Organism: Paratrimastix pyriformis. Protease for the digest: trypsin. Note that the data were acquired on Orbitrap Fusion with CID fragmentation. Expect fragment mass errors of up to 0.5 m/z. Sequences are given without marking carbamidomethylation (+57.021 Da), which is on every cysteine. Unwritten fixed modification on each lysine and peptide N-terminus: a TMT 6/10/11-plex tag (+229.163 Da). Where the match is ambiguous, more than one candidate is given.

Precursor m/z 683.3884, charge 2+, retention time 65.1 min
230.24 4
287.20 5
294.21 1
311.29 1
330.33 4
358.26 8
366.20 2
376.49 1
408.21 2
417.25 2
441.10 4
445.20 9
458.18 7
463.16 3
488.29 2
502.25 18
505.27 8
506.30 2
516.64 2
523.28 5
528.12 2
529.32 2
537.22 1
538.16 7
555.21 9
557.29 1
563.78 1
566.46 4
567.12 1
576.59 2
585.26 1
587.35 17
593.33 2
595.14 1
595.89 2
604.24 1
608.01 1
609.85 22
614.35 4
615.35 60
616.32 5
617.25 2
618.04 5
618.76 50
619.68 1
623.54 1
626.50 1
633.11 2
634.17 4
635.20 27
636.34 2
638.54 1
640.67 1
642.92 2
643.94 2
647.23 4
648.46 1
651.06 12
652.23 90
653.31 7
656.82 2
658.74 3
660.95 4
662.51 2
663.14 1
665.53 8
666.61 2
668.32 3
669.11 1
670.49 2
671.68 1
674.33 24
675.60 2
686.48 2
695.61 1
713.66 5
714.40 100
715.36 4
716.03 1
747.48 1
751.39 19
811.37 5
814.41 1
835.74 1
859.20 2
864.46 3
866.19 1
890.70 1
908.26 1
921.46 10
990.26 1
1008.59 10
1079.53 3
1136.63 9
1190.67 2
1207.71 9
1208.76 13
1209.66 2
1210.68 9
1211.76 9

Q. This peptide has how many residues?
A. 12 amino acid residues.

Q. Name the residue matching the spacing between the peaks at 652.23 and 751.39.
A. Difference 99.16, in line with valine (V) (residue mass 99.07).

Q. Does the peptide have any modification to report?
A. None to report.

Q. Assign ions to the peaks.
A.
b1	287.20
a2	330.33
b2	358.26
y4-NH3	441.10
b3	445.20
y4	458.18
b4	502.25
y5-NH3	538.16
y5	555.21
a5	587.35
b11++	609.85
b5	615.35
b5 M+1	616.32
y6-NH3	635.20
y6-NH3 M+1	636.34
y6	652.23
y6 M+1	653.31
precursor-H2O++	674.33
a6	686.48
b6	714.40
b6 M+1	715.36
y7	751.39
b7	811.37
y8	864.46
y9	921.46
y10	1008.59
y11	1079.53
a11	1190.67

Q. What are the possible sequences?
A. GASGIVPPPGRE
Confidence: 99%
Not ruled out: -